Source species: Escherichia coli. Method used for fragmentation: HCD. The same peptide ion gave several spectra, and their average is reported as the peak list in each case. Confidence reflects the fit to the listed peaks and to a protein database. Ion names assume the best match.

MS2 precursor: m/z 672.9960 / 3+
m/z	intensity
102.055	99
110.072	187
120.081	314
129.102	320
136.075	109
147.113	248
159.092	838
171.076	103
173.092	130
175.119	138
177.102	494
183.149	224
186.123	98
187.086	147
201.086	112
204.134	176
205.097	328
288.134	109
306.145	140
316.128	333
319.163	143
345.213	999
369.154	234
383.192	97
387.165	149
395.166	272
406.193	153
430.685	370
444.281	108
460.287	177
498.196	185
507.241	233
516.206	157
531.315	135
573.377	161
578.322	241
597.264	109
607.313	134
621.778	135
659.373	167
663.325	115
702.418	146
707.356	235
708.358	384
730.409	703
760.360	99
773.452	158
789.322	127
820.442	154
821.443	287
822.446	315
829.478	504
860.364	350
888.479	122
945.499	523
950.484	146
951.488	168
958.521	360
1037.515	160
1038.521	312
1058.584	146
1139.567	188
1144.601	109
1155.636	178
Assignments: 175.119 [y1]; 460.287 [y4]; 573.377 [y5]; 702.418 [y6]; 773.452 [y7]; 888.479 [y8]; 945.499 [y9]; 1058.584 [y10]; 1155.636 [y11]; 578.322 [y11^2]; 395.166 [b4]; 186.123 [y3-H2O^2]; 102.055 [imm(E)]; 110.072 [imm(H)]
Interpretation: [+27.9949]-AGTHDSHGAPLGDAEIALTR (45%); AGT[+27.9949]HDSHGAPLGDAEIALTR (30%); AGTHDS[+27.9949]HGAPLGDAEIALTR (25%)
These differ only in where the modification sits.
Source protein: Transketolase 1 (tktA, P27302)
Protein positions: 255-274